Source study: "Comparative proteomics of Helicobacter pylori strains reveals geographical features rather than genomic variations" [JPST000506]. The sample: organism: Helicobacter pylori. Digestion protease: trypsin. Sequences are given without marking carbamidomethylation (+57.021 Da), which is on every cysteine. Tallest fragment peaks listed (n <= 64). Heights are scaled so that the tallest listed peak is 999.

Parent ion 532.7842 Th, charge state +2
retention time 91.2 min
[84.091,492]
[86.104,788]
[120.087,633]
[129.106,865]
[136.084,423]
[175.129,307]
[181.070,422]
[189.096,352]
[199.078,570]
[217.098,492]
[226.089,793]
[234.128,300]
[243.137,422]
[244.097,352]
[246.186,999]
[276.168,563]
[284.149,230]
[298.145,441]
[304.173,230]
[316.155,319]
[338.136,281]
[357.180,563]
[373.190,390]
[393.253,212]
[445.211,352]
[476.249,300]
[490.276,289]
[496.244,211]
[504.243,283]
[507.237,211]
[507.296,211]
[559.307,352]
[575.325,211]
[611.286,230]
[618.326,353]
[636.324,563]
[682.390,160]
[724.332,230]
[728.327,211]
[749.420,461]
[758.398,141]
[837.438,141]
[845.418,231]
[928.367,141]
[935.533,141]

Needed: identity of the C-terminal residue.
Valine, symbol V.

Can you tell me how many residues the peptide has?
9 amino acid residues.

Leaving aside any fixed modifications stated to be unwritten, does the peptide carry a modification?
Nope.

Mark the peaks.
y2 (246.186); y3 (393.253); y4 (507.296); y5 (636.324); y6 (749.420); y8 (935.533); b3 (316.155); y4-NH3 (490.276); y5-H2O (618.326); b2-H2O (199.078); b3-H2O (298.145); int LEN (357.180); int LENF (504.243)

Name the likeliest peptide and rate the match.
ESVLENFKV
Match confidence: secure, 99%

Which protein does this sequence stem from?
Flagellar assembly protein FliH (B0X41_00695, A0AB36KE81, Helicobacter pylori), residues 251 to 259 (not unique: other genes encoding it, 16).

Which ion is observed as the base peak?
The ion y2 accounts for m/z 246.186: the last 2 residues (KV), charge 1+.

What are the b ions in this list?
b3.